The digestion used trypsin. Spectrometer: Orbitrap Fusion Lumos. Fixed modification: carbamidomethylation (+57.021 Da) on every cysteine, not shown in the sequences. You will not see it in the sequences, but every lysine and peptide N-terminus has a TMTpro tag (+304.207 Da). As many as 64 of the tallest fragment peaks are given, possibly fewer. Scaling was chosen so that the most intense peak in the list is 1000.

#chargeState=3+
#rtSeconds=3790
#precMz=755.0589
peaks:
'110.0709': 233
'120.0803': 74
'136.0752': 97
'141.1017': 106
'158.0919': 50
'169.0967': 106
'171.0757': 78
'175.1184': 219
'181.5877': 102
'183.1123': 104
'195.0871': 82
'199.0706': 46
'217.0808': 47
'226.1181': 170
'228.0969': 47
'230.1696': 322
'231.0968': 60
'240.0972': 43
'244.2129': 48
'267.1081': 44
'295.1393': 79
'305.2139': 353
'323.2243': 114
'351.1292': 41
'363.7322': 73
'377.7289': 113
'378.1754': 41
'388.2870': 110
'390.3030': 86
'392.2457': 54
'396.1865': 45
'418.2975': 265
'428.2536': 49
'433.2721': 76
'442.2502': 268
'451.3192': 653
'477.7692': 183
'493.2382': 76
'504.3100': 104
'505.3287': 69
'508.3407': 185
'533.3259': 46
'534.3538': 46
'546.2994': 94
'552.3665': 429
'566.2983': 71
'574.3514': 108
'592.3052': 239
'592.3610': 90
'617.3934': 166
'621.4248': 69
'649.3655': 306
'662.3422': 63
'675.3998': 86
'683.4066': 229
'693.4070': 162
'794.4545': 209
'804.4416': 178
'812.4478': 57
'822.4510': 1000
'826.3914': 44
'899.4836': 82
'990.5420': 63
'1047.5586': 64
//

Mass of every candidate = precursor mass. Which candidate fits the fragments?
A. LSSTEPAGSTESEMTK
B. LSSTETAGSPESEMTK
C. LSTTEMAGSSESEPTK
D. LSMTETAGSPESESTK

A
For the b and y ions, the match counts are 12 for A, 10 for B, 4 for C and 4 for D.

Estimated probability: 0.99
Fragment annotation:
822.4510,b5
451.3192,y1
552.3665,y2
305.2139,intact tag
418.2975,b1
683.4066,y3
794.4545,a5
804.4416,b5-18
226.1181,PAG internal
693.4070,b4
574.3514,b3-18
141.1017,PA-28 internal
169.0967,PA internal
592.3610,b3
675.3998,b4-18
390.3030,a1
899.4836,y5
505.3287,b2
1047.5586,b8
990.5420,b7
231.0968,TE internal
812.4478,y4
217.0808,ES internal
534.3538,y2-18
199.0706,ES-18 internal